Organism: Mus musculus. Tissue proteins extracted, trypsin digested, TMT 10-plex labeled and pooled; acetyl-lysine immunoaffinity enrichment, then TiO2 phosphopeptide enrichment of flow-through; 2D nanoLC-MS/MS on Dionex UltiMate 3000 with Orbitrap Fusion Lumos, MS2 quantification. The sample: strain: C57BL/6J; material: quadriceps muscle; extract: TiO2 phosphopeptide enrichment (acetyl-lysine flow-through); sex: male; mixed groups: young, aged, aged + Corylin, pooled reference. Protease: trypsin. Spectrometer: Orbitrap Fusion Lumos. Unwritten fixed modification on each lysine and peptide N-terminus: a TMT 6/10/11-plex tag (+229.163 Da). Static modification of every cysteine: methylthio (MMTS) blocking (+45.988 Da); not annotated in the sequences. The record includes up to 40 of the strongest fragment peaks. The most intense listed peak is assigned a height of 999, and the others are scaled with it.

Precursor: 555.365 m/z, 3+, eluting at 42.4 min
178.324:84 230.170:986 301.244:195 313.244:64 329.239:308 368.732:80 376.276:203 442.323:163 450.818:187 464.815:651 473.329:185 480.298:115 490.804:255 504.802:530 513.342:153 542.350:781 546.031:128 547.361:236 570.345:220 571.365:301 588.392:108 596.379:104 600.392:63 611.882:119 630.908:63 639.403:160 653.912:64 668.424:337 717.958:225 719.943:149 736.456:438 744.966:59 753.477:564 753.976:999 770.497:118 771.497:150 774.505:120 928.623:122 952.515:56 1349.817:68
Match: VLEKPPS(-18.01)PK (90%)
Chemical formula: C70[13C]12H137N14[15N]3O18 | Monoisotopic mass: 1663.0641 Da | Bond coverage: 8 of 8 | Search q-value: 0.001 | Order taken from the database: none
Annotated peaks:
| m/z | ion |
|---|---|
| 230.17 | tag ion |
| 301.24 | a1 |
| 329.24 | b1 |
| 368.73 | y5²⁺ |
| 376.28 | y1 |
| 442.32 | b2 |
| 464.82 | b4²⁺ |
| 473.33 | y2 |
| 513.34 | b5²⁺ |
| 542.35 | y3 |
| 547.36 | y6²⁺ |
| 571.37 | b3 |
| 596.38 | b7²⁺ |
| 600.39 | int LEK |
| 611.88 | y7²⁺ |
| 639.40 | y4 |
| 668.42 | y8²⁺ |
| 736.46 | y5 |
| 928.62 | b4 |